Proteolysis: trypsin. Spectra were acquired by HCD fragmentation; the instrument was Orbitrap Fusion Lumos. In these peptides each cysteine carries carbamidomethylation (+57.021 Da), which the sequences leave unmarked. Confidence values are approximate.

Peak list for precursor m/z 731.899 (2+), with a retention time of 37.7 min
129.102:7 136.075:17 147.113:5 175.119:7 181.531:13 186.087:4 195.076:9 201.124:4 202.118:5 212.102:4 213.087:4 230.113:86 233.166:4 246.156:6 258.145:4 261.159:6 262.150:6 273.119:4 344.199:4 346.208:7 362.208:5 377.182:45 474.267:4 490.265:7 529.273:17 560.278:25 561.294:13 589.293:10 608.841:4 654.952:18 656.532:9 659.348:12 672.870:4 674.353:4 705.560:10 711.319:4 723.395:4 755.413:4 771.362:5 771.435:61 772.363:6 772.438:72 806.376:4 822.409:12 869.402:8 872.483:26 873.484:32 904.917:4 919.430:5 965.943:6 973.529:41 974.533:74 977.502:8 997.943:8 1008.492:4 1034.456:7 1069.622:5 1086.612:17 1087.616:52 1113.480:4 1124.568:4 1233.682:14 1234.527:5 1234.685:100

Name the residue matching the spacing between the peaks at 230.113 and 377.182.
Taking the difference yields 147.069, in agreement with phenylalanine (F), residue mass 147.068.

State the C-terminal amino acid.
It is lysine (K).

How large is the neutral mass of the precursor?
The neutral mass is 1461.783 Da, from (m/z − 1.00728) × 2.

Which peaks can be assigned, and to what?
- y_1, 147.113
- y_3, 346.208
- y_4, 474.267
- y_5, 561.294
- y_7, 771.435
- y_8, 872.483
- y_9, 973.529
- y_10, 1086.612
- y_11, 1233.682
- b_2, 230.113
- b_3, 377.182
- b_4, 490.265
- y_1-H2O, 129.102
- y_2-NH3, 258.145
- b_2-H2O, 212.102
- b_2-NH3, 213.087
- b_6-H2O, 674.353
- a_2, 202.118
- int(FLT-H2O), 344.199
- int(FLT), 362.208

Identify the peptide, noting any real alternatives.
TQFLTTPISQAQK 0.99